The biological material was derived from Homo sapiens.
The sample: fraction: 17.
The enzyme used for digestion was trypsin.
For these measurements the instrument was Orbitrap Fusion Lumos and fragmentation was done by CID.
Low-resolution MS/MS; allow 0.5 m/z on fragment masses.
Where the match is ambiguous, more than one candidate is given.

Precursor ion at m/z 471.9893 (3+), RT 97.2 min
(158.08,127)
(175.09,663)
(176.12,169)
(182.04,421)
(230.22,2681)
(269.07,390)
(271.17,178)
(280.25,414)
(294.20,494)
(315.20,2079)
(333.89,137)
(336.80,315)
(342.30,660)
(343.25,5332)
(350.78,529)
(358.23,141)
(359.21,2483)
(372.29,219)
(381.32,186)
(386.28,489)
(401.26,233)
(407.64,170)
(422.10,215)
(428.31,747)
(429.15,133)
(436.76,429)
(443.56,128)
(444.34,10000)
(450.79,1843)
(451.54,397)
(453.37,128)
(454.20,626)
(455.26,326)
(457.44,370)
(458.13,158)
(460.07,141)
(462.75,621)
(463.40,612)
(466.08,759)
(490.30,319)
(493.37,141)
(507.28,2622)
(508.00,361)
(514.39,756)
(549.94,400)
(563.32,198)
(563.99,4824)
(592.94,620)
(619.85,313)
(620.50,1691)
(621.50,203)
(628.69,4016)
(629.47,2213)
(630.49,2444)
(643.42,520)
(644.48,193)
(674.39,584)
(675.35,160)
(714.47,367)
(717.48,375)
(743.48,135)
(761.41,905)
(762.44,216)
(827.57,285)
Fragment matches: 175.09: y1, 401.26: y3, 450.79: b4(2+), 507.28: b5(2+), 514.39: y4, 563.99: b6(2+), 620.50: b7(2+), 643.42: y5, 644.48: y5 M+1, 714.47: y6, 827.57: y7
Peptide matches:
1. [+229.1629]-K[+229.1629]LAELLLR [0.99]
Elemental formula: C60[13C]8H122N14[15N]2O15
Monoisotopic mass: 1412.9485 Da
Mass error: -1.7 ppm
Explained intensity: 23%
Backbone bonds with an ion: 7 of 7
Protein: Kinase D-interacting substrate of 220 kDa (KIDINS220, Q9ULH0)
Precursor neutral mass: 1412.946 Da
Residues whose order the peaks leave open: none